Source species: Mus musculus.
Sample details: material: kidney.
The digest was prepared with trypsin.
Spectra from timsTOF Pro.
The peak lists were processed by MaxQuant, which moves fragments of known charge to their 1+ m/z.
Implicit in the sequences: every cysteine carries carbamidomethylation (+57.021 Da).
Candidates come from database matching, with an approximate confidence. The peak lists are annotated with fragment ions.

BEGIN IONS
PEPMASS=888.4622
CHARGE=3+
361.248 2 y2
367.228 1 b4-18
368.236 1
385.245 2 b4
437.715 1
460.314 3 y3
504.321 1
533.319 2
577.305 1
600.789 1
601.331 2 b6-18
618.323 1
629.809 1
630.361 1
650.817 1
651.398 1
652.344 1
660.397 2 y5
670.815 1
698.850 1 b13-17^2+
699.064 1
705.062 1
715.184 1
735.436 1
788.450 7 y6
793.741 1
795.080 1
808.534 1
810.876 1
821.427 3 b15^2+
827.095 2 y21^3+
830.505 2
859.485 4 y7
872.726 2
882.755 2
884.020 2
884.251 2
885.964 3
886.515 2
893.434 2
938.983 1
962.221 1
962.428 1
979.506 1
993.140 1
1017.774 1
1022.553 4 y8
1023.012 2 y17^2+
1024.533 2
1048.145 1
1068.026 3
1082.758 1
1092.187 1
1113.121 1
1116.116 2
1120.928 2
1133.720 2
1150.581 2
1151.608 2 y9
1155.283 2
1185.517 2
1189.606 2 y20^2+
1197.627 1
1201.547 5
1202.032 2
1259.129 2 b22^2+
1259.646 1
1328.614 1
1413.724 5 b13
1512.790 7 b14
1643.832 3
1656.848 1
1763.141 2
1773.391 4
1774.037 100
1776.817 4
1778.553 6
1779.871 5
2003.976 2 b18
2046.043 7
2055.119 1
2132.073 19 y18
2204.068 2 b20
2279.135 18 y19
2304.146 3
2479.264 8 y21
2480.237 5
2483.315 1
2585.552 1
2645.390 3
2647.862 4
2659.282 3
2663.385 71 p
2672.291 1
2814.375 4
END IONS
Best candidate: AITVFSPDGHLFQVEYAQEAVK(hib)K (75%); alternatively AITVFSPDGHLFQVEYAQEAVKK(hib) (15%)
The peaks do not settle the modification site.